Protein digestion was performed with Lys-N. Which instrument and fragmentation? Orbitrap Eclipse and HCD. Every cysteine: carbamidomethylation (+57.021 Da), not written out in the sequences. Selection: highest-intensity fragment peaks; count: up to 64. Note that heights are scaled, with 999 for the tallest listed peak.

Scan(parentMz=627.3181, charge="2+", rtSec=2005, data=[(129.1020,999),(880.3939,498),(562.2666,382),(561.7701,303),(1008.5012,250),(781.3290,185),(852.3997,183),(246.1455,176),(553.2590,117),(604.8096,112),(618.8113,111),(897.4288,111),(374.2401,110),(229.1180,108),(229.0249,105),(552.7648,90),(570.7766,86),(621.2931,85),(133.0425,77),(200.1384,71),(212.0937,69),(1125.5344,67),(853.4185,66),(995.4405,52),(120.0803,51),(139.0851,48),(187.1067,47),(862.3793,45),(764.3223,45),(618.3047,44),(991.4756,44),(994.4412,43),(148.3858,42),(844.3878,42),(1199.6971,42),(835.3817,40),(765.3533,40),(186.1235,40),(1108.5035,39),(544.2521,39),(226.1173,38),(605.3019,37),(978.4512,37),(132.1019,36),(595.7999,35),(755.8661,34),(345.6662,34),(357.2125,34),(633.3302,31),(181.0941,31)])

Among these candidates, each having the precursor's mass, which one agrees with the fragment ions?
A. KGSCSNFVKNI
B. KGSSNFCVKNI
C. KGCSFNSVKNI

B

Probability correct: 99%
Peak identities:
120.08	immonium F
132.10	y1
133.04	immonium C(cam)
186.12	b2
229.12	y2-NH3
246.15	y2
357.21	y3-NH3
374.24	y3
552.76	b10-H2O++
553.26	b10-NH3++
561.77	b10++
562.27	b10++ isotope
618.81	p-NH3++
621.29	b6
633.33	y5
781.33	b7
852.40	a8
862.38	b8-H2O
880.39	b8
991.48	b9-NH3
1008.50	b9
1108.50	y10-NH3
1125.53	y10